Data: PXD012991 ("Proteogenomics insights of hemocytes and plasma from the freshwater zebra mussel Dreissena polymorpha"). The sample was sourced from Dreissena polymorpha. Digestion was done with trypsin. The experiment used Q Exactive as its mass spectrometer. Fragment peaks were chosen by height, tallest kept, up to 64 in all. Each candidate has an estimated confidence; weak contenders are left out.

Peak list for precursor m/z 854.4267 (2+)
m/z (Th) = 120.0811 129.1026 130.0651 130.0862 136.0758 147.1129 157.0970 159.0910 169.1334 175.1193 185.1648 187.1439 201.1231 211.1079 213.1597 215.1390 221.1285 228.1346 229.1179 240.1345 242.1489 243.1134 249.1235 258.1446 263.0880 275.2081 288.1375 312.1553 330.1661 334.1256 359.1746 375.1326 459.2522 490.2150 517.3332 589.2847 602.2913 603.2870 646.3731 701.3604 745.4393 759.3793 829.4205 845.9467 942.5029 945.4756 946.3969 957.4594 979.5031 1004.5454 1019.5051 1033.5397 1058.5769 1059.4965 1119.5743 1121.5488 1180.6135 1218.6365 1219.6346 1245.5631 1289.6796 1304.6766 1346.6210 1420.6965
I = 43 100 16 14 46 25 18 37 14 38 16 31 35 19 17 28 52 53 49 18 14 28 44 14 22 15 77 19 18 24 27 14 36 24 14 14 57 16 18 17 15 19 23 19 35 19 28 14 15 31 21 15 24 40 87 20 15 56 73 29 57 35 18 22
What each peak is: 129.10 [a2]; 130.09 [y1-17]; 147.11 [y1]; 157.10 [b2]; 275.21 [y2]; 288.14 [b3]; 334.13 [int(MMA)]; 359.17 [int(C(+57.02)VV)]; 375.13 [int(VDC(+57.02))]; 490.22 [b5]; 517.33 [y4]; 589.28 [b6]; 646.37 [y5]; 745.44 [y6]; 1004.55 [y8]; 1119.57 [y9]; 1218.64 [y10]; 1219.63 [y10 iso1]; 1289.68 [y11]
Sequence: GVMMAVDC(+57.02)VVEELKK
Assignment confidence: 99%
Lower-ranked matches: -
Modified residues: carbamidomethylation on C8; Chemical formula: C72H126N18O23S3; Monoisotopic mass: 1706.8405 Da; Precursor mass error: -1.0 ppm; Share of listed intensity explained: 37%; Bond coverage: 11 of 14; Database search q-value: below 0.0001; Source protein: Heat shock protein 60 (DPMN_062056, A0A9D4HIY9); Taxon: Dreissena polymorpha; Observed mass: 1706.839 Da; Residues the ladder does not order: G1-V2, C8-V9, E12-L13
Looks chimeric with: VILQEGDSDYINASIIQVPESNR [z=3] - 175.12 [y1]; 213.16 [b2]; 602.29 [y5]; 701.36 [y6]; 829.42 [y7]; 942.50 [y8]